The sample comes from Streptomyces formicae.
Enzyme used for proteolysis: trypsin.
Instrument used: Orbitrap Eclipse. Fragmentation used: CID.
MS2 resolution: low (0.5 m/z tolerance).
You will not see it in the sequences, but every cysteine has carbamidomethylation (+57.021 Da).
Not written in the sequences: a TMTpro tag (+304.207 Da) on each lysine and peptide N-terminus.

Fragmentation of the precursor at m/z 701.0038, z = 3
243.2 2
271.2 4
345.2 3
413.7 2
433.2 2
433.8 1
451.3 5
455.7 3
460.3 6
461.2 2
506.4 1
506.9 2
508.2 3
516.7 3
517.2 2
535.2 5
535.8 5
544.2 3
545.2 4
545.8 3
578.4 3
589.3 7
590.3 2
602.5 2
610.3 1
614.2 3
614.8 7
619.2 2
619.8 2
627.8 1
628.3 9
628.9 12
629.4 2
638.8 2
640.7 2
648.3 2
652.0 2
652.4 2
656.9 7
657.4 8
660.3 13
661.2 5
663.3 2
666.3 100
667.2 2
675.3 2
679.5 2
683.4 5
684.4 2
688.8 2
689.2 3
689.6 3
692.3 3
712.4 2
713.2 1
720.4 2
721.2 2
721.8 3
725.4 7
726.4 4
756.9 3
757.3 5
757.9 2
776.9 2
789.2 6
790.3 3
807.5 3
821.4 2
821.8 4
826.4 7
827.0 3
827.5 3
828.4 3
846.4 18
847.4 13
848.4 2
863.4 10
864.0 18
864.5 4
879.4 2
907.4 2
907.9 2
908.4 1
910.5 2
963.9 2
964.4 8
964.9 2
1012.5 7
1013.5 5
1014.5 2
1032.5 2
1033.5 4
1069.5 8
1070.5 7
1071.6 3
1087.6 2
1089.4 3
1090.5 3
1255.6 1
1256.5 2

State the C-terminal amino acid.
Arginine, i.e. R.

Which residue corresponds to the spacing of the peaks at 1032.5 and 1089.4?
The gap amounts to 56.9; the matching residue is glycine (G) at residue mass 57.0.

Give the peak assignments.
345.2 [y3]; 460.3 [y4]; 589.3 [y5]; 660.3 [y6]; 846.4 [y8]; 1032.5 [y9]; 516.7 [y9²⁺]; 1089.4 [y10]; 545.2 [y10²⁺]; 578.4 [b2]; 725.4 [b3]; 826.4 [b4]; 1012.5 [b6]; 1069.5 [b7]; 1255.6 [b8]; 628.3 [b8²⁺]; 656.9 [b9²⁺]; 756.9 [b11²⁺]; 964.4 [b15²⁺]; 271.2 [y2-NH3]; 828.4 [y8-H2O]; 461.2 [y4 iso1]; 590.3 [y5 iso1]; 661.2 [y6 iso1]; 726.4 [b3 iso1]; 847.4 [y8 iso1]; 1013.5 [b6 iso1]

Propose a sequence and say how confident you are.
CLFTGEGWGEAEDGLR
Probability correct: 0.99
Other candidates: -

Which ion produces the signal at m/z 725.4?
Ion: b3. m/z: 725.4. Corresponds to the first 3 residues (CLF), charge 1+.

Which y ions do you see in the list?
y3, y4, y5, y6, y8, y9 and y10.

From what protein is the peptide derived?
Uncharacterized protein (KY5_6393c, A0A291QI72), residues 58 to 73.

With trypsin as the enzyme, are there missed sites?
The peptide contains none.